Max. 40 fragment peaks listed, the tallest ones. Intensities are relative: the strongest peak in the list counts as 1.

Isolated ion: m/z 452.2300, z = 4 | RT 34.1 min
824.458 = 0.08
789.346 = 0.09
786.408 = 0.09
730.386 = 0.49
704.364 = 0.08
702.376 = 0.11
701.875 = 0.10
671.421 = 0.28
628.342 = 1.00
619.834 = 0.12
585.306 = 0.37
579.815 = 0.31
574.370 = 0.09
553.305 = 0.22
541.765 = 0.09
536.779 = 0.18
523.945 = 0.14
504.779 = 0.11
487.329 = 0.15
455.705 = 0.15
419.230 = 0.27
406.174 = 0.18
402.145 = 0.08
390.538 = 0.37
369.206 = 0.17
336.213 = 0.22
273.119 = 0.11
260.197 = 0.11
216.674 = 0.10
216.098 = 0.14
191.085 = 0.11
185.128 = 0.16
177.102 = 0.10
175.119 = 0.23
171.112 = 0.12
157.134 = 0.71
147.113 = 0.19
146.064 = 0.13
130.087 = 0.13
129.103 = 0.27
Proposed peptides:
  MSQGFPSERDPSALKR 0.99
Mods: none
Precursor mass error: +1.0 ppm
Share of listed intensity explained: 54%
Bonds covered: 7 of 15
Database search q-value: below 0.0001
Protein: Eukaryotic translation initiation factor 4 gamma 3 (Eif4g3, Q80XI3)
Location: 543-558
Organism: Mus musculus
Neutral mass: 1804.891 Da
Matched peaks:
824.458 = 0.08 = none
789.346 = 0.09 = none
786.408 = 0.09 = none
730.386 = 0.49 = y13++
704.364 = 0.08 = none
702.376 = 0.11 = y12++ M+1
701.875 = 0.10 = y12++
671.421 = 0.28 = y6
628.342 = 1.00 = y11++
619.834 = 0.12 = y11-NH3++
585.306 = 0.37 = none
579.815 = 0.31 = y10++
574.370 = 0.09 = y5
553.305 = 0.22 = none
541.765 = 0.09 = none
536.779 = 0.18 = none
523.945 = 0.14 = none
504.779 = 0.11 = none
487.329 = 0.15 = none
455.705 = 0.15 = none
419.230 = 0.27 = y11+++
406.174 = 0.18 = none
402.145 = 0.08 = none
390.538 = 0.37 = none
369.206 = 0.17 = none
336.213 = 0.22 = y6++
273.119 = 0.11 = internal SQG
260.197 = 0.11 = none
216.674 = 0.10 = none
216.098 = 0.14 = internal SQ
191.085 = 0.11 = a2
185.128 = 0.16 = internal AL
177.102 = 0.10 = none
175.119 = 0.23 = y1
171.112 = 0.12 = none
157.134 = 0.71 = internal AL-CO
147.113 = 0.19 = none
146.064 = 0.13 = none
130.087 = 0.13 = none
129.103 = 0.27 = none

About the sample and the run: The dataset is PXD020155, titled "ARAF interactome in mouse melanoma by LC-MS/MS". Origin (species): Mus musculus. The sample: strain: NRAS-mutated mouse melanoma cells; material: cultured melanoma cells; medium: HAM F-12 with 10% fetal bovine serum; extract: anti-ARAF immunoprecipitation, on-bead tryptic digest. Peptides were generated by digestion with trypsin. Mass spectrometer: Q Exactive HF-X. Fragmentation method: HCD.